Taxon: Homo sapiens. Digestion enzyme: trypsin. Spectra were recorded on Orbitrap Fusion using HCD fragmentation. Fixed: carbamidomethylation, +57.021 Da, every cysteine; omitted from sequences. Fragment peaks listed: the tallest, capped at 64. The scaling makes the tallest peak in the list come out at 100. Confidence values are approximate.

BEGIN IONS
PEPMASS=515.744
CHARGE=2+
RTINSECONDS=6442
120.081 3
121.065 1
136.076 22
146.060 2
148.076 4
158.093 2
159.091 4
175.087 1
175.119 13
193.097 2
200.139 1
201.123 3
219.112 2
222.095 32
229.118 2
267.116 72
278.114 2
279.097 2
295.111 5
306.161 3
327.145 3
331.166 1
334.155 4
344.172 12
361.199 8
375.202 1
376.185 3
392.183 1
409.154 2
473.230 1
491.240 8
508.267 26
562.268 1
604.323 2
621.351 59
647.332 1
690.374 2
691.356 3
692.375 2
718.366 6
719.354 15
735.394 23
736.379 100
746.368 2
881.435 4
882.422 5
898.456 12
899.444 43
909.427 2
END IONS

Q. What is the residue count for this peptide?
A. Peptide length = 7 residues.

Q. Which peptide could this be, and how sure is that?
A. MYN(+0.98)LFWR (99%)

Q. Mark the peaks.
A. y(5) 736.379, a(2) 267.116, y(4) 621.351, y(6) 899.444, y(3) 508.267, imm(Y) 136.076, y(5)-17 719.354, y(1) 175.119, y(2)-17 344.172, y(2) 361.199, y(3)-17 491.240, y(6)-17 882.422, b(2) 295.111, internal FW 334.155, imm(W) 159.091, internal N(+0.98)L-28 201.123, imm(F) 120.081, internal N(+0.98)LF 376.185, internal FW-28 306.161, internal N(+0.98)L 229.118, y(4)-17 604.323, internal YN(+0.98) 279.097, y(1)-17 158.093, internal N(+0.98)LFW 562.268, internal YN(+0.98)L 392.183

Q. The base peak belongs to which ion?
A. The peak at m/z 736.379 belongs to y(5), i.e. the last 5 residues (NLFWR), charge 1+.

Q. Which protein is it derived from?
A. Sestrin-2 (SESN2, P58004), residues 439 to 445.